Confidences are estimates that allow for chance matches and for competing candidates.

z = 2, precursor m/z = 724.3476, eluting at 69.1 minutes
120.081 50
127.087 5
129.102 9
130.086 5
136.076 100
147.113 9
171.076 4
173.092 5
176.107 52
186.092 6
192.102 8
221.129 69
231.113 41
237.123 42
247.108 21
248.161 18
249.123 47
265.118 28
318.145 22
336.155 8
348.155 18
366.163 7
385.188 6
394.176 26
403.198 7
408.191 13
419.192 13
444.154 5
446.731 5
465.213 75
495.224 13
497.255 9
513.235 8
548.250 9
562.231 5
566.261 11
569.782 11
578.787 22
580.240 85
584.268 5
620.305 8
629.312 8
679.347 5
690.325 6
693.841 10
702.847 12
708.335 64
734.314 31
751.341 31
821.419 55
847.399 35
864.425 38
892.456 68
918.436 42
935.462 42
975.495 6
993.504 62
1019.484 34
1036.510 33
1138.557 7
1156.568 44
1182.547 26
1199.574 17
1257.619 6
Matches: not identified
Precursor neutral mass: 1446.681 Da

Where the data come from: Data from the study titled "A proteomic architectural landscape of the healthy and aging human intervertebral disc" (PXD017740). Source species: Homo sapiens. Recorded for this sample: material: intervertebral disc; extract: 4M guanidine hydrochloride extract, tryptic peptides; fraction: high pH reversed-phase fraction 2. Proteins were cut into peptides with trypsin. Acquisition details: instrument Orbitrap Fusion Lumos, fragmentation HCD.